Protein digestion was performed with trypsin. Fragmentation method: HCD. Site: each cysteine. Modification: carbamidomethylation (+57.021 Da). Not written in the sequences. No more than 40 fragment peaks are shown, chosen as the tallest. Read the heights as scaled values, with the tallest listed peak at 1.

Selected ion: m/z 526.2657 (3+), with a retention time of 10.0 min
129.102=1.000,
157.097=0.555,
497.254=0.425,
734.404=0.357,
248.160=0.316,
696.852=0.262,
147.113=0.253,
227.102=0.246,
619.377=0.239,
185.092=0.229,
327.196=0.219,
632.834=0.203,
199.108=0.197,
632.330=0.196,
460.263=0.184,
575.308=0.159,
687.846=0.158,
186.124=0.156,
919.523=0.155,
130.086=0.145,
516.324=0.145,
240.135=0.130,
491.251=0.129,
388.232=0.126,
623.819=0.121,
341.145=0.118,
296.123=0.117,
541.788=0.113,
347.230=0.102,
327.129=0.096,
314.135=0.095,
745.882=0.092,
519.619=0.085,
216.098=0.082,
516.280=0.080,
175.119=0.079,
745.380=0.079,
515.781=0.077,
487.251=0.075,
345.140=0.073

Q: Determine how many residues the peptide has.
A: Residues: 15.

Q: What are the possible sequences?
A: SPENTEGKDGSKVTK (confidence 99%)

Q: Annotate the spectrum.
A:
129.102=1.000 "y1-H2O",
157.097=0.555 "a2",
497.254=0.425 "y14^3+",
734.404=0.357 "y7",
248.160=0.316 "y2",
696.852=0.262 "y13^2+",
147.113=0.253 "y1",
227.102=0.246 "internal PE",
619.377=0.239 "y6",
185.092=0.229 "b2",
327.196=0.219 "?",
632.834=0.203 "y12^2+ 13C",
199.108=0.197 "internal PE-CO",
632.330=0.196 "y12^2+",
460.263=0.184 "y9^2+",
575.308=0.159 "y11^2+",
687.846=0.158 "y13-H2O^2+",
186.124=0.156 "internal GK",
919.523=0.155 "y9",
130.086=0.145 "y1-NH3",
516.324=0.145 "?",
240.135=0.130 "?",
491.251=0.129 "?",
388.232=0.126 "?",
623.819=0.121 "y12-NH3^2+",
341.145=0.118 "internal PEN",
296.123=0.117 "b3-H2O",
541.788=0.113 "?",
347.230=0.102 "y3",
327.129=0.096 "internal ENT-H2O",
314.135=0.095 "b3",
745.882=0.092 "y14^2+ 13C",
519.619=0.085 "?",
216.098=0.082 "internal NT",
516.280=0.080 "y10-H2O^2+ 13C",
175.119=0.079 "?",
745.380=0.079 "y14^2+",
515.781=0.077 "y10-H2O^2+",
487.251=0.075 "?",
345.140=0.073 "internal ENT"